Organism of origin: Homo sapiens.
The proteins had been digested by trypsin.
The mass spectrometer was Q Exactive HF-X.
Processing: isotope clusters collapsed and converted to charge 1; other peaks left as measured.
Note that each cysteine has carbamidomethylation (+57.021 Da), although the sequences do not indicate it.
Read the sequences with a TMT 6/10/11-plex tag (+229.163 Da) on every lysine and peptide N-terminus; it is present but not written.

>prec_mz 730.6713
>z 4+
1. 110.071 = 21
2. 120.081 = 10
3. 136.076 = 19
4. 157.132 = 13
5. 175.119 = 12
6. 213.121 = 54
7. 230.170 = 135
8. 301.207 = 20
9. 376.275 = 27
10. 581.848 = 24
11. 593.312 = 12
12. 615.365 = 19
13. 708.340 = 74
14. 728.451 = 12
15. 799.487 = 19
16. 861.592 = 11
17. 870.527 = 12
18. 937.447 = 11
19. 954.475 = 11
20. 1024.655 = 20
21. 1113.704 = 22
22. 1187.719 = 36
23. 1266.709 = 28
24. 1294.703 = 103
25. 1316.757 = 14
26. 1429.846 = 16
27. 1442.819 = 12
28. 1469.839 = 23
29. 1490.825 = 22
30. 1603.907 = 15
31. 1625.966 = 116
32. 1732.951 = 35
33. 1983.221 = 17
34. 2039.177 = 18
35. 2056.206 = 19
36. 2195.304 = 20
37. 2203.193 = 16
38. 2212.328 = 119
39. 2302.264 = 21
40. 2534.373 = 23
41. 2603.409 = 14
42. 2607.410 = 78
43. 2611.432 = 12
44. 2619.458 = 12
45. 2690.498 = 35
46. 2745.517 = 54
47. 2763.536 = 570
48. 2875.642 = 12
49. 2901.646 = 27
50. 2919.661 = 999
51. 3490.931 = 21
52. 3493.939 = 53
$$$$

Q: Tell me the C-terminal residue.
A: Residue: lysine (K).

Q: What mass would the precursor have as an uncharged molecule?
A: Take the m/z, subtract 1.00728, multiply what remains by 4, and you get 2918.656 Da.

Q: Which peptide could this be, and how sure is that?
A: AYEDQTKPVLEYYQKK
Confidence: confident, 99%
Also possible: nothing close

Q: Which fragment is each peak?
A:
136.076: Imm-Y
230.170: intact tag
301.207: b1
376.275: y1
593.312: b3
708.340: b4
861.592: y3
937.447: b6
1024.655: y4
1187.719: y5
1266.709: a7
1294.703: b7
1316.757: y6
1429.846: y7
1490.825: b9
1603.907: b10
1625.966: y9
1732.951: b11
1983.221: y10
2195.304: y12-NH3
2212.328: y12
2619.458: y15
2919.661: precursor

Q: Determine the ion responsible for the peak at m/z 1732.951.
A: The peak at m/z 1732.951 is the ion b11, which here means the first 11 residues (AYEDQTKPVLE), charge 1+.